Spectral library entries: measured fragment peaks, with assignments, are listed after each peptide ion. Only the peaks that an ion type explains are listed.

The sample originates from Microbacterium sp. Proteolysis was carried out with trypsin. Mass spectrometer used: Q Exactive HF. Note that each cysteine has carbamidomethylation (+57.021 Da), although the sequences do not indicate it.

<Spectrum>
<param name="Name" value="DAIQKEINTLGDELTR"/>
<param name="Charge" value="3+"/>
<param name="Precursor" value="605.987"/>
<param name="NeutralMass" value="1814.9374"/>
<masses>158.0925 159.0766 175.1194 187.0714 187.1442 198.0872 215.1387 216.0975 242.1498 257.1606 259.1413 272.1599 276.1662 300.1550 302.0972 389.2516 428.2126 500.2833 518.2925 633.3234 685.3499 690.3419 798.4358 803.4215 904.4645 912.4735 995.5135 1013.5292 1018.5157 1131.6079 1260.6434</masses>
<heights>1.9 25.7 14.3 17.9 8.3 5.2 2.1 2.6 6.0 2.9 2.7 2.8 6.8 9.3 2.3 11.4 1.6 2.5 24.7 11.8 10.2 100.0 7.6 18.0 10.9 5.1 7.4 1.8 5.1 1.9 2.0</heights>
<ann>"y1-NH3+" "a2+" "y1+" "b2+" "internal-TL-CO" "internal-NT-H2O" "internal-TL" "internal-NT" "internal-IQ" "internal-QK" "y2-NH3+" "a3+" "y2+" "b3+" "internal-GDE" "y3+" "b4+" "y4-H2O+" "y4+" "y5+" "b6+" "y6+" "b7+" "y7+" "y8+" "b8+" "b9-H2O+" "b9+" "y9+" "y10+" "y11+"</ann>
</Spectrum>
Est. probability: 99%